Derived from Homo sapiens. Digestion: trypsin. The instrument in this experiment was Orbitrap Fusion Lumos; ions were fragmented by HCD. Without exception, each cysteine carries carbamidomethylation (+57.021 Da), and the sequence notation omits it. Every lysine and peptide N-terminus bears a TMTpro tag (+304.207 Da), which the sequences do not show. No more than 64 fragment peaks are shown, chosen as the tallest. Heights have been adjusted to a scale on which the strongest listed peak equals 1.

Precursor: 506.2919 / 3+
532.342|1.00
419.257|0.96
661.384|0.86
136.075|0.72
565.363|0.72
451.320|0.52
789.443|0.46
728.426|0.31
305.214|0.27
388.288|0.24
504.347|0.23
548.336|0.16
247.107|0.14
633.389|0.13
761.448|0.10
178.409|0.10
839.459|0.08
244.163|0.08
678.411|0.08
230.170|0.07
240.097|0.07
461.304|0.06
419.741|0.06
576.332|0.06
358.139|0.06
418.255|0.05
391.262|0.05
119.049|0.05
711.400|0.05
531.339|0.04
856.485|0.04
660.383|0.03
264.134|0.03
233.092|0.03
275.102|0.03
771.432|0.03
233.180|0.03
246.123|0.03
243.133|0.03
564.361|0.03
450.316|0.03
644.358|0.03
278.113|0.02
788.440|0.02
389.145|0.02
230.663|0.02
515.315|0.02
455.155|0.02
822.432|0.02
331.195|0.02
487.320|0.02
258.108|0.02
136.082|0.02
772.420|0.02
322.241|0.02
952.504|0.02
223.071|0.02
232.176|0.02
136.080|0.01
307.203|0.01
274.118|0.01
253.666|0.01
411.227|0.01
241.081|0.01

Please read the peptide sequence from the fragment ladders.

A neutral mass of 1515.854 Da follows from the precursor at m/z 506.2919 with charge 3+.

Reading from the C-terminal end, the y series starts at water plus a proton (19.018):
y1 451.320: +432.302 = K(+304.21)
y2 565.363: +114.043 = N
y3 728.426: +163.063 = Y
y4 856.485: +128.059 = Q
Interval from the last y ion to the full peptide (MH+): 660.38 = an open gap

Reading the b ions from the N-terminus, with a proton (1.007) as the start:
b1 419.257: +418.250 = N with the terminal +304.21
b2 532.342: +113.085 = L/I
b3 661.384: +129.042 = E
b4 789.443: +128.059 = Q
b5 952.504: +163.061 = Y
From the last b ion to the whole peptide (MH+, less water): 546.35 = a gap that could be K(+304.21) + N

NLEQYNK matches; calculated mass 1515.854 Da. The ladders do not distinguish L from I.

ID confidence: 0.99
Peaks accounted for:
- 136.075: immonium Y
- 240.097: internal EQ-H2O
- 243.133: internal LE
- 258.108: internal EQ
- 278.113: internal YN
- 305.214: whole tag
- 391.262: a1
- 419.257: b1
- 451.320: y1
- 504.347: a2
- 515.315: b2-NH3
- 532.342: b2
- 548.336: y2-NH3
- 565.363: y2
- 633.389: a3
- 644.358: b3-NH3
- 661.384: b3
- 711.400: y3-NH3
- 728.426: y3
- 761.448: a4
- 771.432: b4-H2O
- 772.420: b4-NH3
- 789.443: b4
- 839.459: y4-NH3
- 856.485: y4
- 952.504: b5